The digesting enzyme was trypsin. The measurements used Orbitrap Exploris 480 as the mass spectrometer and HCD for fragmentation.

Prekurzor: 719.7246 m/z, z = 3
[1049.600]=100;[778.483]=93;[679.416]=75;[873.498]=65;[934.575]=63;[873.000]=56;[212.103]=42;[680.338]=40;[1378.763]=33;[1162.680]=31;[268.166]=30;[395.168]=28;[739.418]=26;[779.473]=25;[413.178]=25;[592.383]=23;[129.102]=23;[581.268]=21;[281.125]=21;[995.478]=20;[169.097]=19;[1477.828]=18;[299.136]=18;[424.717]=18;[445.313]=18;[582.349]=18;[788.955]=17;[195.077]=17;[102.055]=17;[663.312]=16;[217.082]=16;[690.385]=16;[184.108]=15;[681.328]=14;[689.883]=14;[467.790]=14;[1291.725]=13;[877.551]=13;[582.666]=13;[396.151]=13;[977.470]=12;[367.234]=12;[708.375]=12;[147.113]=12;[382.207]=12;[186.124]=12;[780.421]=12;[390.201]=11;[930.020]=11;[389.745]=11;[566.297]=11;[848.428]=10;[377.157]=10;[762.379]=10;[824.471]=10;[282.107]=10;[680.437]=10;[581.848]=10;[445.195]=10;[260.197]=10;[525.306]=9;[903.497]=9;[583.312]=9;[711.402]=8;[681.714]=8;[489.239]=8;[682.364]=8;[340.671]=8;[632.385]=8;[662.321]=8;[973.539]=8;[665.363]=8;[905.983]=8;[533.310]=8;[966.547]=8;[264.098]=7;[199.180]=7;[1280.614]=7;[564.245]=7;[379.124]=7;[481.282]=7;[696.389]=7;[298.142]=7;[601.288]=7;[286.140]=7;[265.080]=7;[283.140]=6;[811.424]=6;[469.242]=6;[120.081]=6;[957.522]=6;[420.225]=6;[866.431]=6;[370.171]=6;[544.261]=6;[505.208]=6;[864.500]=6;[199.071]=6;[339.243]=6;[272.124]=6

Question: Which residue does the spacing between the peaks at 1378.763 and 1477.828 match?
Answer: Difference 99.065, in line with valine (V) (residue mass 99.068).

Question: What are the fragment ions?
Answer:
* 102.06 = E immonium
* 120.08 = F immonium
* 129.10 = y1-H2O
* 147.11 = y1
* 169.10 = PA internal
* 184.11 = a2
* 186.12 = GK internal
* 195.08 = b2-NH3
* 199.07 = SE-H2O internal
* 212.10 = b2
* 217.08 = SE internal
* 260.20 = y2
* 268.17 = PAV internal
* 272.12 = DGV internal
* 281.13 = b3-H2O
* 282.11 = b3-NH3
* 283.14 = NPA internal
* 286.14 = IDG internal
* 299.14 = b3
* 367.23 = PAVV internal
* 370.17 = SNPA internal
* 382.21 = NPAV internal
* 389.75 = y7^2+
* 395.17 = b4-H2O
* 396.15 = b4-NH3
* 413.18 = b4
* 420.23 = SFGK internal
* 445.20 = SEID internal
* 445.31 = y4
* 467.79 = y9^2+
* 525.31 = y10^2+
* 564.25 = b6-NH3
* 566.30 = PSNPAV internal
* 581.27 = b6
* 581.85 = y11^2+
* 583.31 = PAVVSE internal
* 592.38 = y5
* 662.32 = b7-H2O
* 663.31 = b7-NH3
* 679.42 = y6
* 680.34 = b7
* 681.71 = y20^3+
* 689.88 = y13^2+
* 690.39 = y13^2+ M+1
* 739.42 = y14^2+
* 762.38 = b8-NH3
* 778.48 = y7
* 788.96 = y15^2+
* 824.47 = y16^2+
* 848.43 = b9-H2O
* 866.43 = b9
* 873.00 = y17^2+
* 873.50 = y17^2+ M+1
* 877.55 = y8
* 930.02 = y18^2+
* 934.58 = y9
* 973.54 = y19^2+
* 977.47 = b10-H2O
* 995.48 = b10
* 1049.60 = y10
* 1162.68 = y11
* 1280.61 = b13
* 1291.73 = y12
* 1378.76 = y13
* 1477.83 = y14

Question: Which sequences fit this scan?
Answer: NPSNPAVVSEIDGVVSFGKIK
Certainty: 0.90
Runners-up: PNSNPAVVSEIDGVVSFGKIK [0.10]